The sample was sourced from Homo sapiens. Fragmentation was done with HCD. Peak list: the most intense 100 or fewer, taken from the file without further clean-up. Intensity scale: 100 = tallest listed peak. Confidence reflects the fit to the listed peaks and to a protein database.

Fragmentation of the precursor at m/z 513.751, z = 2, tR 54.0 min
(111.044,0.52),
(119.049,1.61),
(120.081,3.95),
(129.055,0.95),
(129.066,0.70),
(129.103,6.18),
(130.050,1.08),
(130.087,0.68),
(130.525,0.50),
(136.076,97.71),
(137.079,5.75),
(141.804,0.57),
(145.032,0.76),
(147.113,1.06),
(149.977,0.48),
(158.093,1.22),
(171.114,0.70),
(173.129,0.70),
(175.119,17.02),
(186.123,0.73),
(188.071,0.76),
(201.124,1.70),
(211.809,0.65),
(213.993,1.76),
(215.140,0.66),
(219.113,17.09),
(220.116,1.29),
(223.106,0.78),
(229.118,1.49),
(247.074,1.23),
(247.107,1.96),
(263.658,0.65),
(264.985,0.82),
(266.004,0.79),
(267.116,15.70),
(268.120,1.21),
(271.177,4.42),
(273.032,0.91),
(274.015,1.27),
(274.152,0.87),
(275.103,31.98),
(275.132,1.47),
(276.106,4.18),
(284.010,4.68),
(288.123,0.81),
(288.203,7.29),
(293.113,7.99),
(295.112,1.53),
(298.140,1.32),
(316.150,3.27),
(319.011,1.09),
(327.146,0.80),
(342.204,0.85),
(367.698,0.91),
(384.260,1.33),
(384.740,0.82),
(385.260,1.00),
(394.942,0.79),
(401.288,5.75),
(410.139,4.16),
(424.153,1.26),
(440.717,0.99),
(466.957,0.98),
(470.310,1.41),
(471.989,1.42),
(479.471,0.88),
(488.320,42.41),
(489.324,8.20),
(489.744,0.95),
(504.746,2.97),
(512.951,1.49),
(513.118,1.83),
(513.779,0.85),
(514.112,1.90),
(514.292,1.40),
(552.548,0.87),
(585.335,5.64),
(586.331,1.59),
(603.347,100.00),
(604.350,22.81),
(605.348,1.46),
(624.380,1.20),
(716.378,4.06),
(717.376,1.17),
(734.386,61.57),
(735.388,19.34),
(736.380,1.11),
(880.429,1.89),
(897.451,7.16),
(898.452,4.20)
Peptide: [Acetyl]-SYMDSLLR
Assignment confidence: 0.99
PTMs: acetylation on the N-terminus
Calculated monoisotopic mass: 1025.4852 Da
Bonds covered: 7 of 7
Measured neutral mass: 1025.487 Da
Peak assignments:
  603.347 y5
  136.076 Y immonium
  734.386 y6
  488.320 y4
  275.103 b2-18
  604.350 y5 M+1
  735.388 y6 M+1
  175.119 y1
  267.116 int YM-28
  489.324 y4 M+1
  293.113 b2
  288.203 y2
  897.451 y7
  137.079 Y immonium M+1
  401.288 y3
  585.335 y5-18
  271.177 y2-17
  898.452 y7 M+1
  276.106 b2-18 M+1
  410.139 int YMD
  716.378 y6-18
  316.150 int DSL
  504.746 parent-18^2
  880.429 y7-17
  201.124 int SL
  295.112 int YM
  605.348 y5 M+2
  470.310 y4-18
  384.260 y3-17
  298.140 int DSL-18
  424.153 b3
  247.074 int MD
  158.093 y1-17
  268.120 int YM-28 M+1
  717.376 y6-18 M+1
  130.050 b1
  440.717 y7-17^2
  367.698 y6^2
  173.129 int SL-28